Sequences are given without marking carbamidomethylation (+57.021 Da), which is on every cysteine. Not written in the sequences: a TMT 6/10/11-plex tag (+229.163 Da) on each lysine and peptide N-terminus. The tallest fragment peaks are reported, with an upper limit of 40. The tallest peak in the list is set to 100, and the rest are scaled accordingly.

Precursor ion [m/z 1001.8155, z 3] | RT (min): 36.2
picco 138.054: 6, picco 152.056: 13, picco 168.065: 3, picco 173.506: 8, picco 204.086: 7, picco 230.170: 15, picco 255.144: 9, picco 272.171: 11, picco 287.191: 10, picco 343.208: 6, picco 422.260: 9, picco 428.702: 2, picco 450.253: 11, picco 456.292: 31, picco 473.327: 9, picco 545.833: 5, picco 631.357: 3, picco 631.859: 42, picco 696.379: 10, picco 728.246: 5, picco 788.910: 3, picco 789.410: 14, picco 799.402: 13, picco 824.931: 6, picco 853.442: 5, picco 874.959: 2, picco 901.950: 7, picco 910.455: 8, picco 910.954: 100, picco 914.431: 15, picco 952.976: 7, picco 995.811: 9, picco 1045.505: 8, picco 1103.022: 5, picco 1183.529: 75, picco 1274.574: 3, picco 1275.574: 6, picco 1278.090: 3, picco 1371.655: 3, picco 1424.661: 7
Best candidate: GYP(ox)GLKGDEGEAGDPGDDNNDIAPR
Chance of being right: 70%
Measured neutral mass: 3002.425 Da
Peak identities: [(230.170, "tag ion"), (255.144, "y2-NH3"), (272.171, "y2"), (287.191, "b1"), (343.208, "y3"), (422.260, "a2"), (450.253, "b2"), (456.292, "y4"), (545.833, "b6++"), (631.859, "b8++"), (696.379, "b9++"), (789.410, "b11++"), (799.402, "y7"), (824.931, "b12++"), (853.442, "b13++"), (901.950, "b14-H2O++"), (910.954, "b14++"), (914.431, "y8"), (995.811, "p-H2O+++"), (1045.505, "b17++"), (1103.022, "b18++"), (1183.529, "y11"), (1274.574, "b21++")]

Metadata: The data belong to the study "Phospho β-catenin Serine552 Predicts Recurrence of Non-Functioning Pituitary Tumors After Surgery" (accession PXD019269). The analysed material came from Homo sapiens. Proteins were subjected to digestion with trypsin. Acquired on LTQ Orbitrap with HCD.